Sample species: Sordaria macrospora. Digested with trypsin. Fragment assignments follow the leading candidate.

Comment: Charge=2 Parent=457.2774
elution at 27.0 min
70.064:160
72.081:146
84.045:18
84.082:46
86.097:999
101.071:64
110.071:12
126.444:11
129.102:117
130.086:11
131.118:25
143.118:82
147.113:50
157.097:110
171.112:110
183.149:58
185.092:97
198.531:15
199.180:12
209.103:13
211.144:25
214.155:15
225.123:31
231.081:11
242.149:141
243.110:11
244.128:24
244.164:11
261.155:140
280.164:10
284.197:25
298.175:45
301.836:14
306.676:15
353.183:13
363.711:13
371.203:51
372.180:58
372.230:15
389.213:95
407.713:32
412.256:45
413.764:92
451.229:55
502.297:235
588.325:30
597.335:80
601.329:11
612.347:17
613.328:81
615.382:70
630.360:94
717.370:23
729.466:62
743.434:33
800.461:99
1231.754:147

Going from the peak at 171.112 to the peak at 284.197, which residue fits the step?
The peaks are 113.085 apart, matching leucine or isoleucine (L/I) with residue mass 113.084.

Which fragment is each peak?
147.113 = y1+; 261.155 = y2+; 389.213 = y3+; 502.297 = y4+; 630.360 = y5+; 743.434 = y6+; 372.230 = y6++; 800.461 = y7+; 171.112 = b2+; 284.197 = b3+; 412.256 = b4+; 129.102 = y1-H2O+; 130.086 = y1-NH3+; 244.128 = y2-NH3+; 371.203 = y3-H2O+; 613.328 = y5-NH3+; 363.711 = y6-NH3++; 143.118 = a2+; 214.155 = int(LQ-CO); 242.149 = int(LQ); 243.110 = int(QN); 84.045 = immonium Q-NH3; 84.082 = immonium K-NH3; 86.097 = immonium L/I; 101.071 = immonium Q

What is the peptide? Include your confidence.
LGLQIQNK (0.99)

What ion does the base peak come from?
The annotation at m/z 86.097 is immonium L/I, which stands for the immonium ion of leucine or isoleucine.

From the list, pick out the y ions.
y1, y2, y3, y4, y5, y6 and y7.

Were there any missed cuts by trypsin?
No.

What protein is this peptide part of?
Clustered mitochondria protein homolog (CLU1, A0A8S8ZTN5), residues 810 to 817.